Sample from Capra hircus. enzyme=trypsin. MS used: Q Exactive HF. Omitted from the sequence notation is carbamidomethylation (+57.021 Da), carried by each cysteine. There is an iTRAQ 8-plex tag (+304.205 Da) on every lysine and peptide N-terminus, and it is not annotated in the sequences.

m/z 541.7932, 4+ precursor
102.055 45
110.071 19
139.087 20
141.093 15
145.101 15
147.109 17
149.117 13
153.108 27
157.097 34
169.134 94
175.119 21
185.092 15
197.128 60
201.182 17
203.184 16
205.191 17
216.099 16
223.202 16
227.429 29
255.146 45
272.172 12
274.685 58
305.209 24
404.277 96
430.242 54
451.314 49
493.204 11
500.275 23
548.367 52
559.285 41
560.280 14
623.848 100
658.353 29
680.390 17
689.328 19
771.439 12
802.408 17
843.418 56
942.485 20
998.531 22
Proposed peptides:
1. VPVFRPMDLM(ox)VEASPR [99%]
Modified residues: oxidation on M10
Theoretical neutral mass: 2163.1487 Da
Matched intensity: 36%
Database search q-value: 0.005
Source protein: Serine/threonine-protein phosphatase 2A 55 kDa regulatory subunit B (PPP2R2A, A0A8C2RU48)
Protein positions: 191-206
Taxon: Capra hircus
Annotated peaks:
102.055,imm(E)
175.119,y(1)
255.146,y(2)-NH3
272.172,y(2)
404.277,b(1)
430.242,y(4)
559.285,y(5)
623.848,b(8) 2+
658.353,y(6)
680.390,b(9) 2+